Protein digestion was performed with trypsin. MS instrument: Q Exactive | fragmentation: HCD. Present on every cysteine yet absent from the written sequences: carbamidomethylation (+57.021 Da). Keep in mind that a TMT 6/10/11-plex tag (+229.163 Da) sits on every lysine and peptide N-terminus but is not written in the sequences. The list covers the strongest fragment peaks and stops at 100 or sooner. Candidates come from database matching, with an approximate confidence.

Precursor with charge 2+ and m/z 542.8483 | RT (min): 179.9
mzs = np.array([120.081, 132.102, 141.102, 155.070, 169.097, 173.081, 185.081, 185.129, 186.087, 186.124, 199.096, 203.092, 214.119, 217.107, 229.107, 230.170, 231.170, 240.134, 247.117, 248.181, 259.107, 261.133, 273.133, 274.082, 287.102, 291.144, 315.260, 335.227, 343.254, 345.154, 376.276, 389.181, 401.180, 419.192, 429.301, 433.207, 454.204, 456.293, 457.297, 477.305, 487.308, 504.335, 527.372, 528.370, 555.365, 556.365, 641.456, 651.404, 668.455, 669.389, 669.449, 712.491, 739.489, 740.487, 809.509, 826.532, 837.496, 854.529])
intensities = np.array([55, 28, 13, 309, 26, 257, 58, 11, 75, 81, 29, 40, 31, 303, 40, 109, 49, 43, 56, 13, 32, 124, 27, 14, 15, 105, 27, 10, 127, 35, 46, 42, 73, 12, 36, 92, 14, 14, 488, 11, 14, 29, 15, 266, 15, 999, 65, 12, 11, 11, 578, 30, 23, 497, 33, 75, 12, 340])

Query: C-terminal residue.
That is leucine or isoleucine (L/I).

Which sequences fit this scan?
- LNVLANVI (99%)

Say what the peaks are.
132.102 -> y1 | 185.129 -> internal LA | 186.087 -> internal AN | 186.124 -> internal NV-CO | 214.119 -> internal NV | 230.170 -> tag ion | 231.170 -> y2 | 315.260 -> a1 | 343.254 -> b1 | 429.301 -> a2 | 457.297 -> b2 | 528.370 -> a3 | 556.365 -> b3 | 641.456 -> a4 | 669.449 -> b4 | 712.491 -> a5 | 740.487 -> b5 | 826.532 -> a6 | 837.496 -> b6-NH3 | 854.529 -> b6

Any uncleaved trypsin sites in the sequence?
Missed cleavages: none.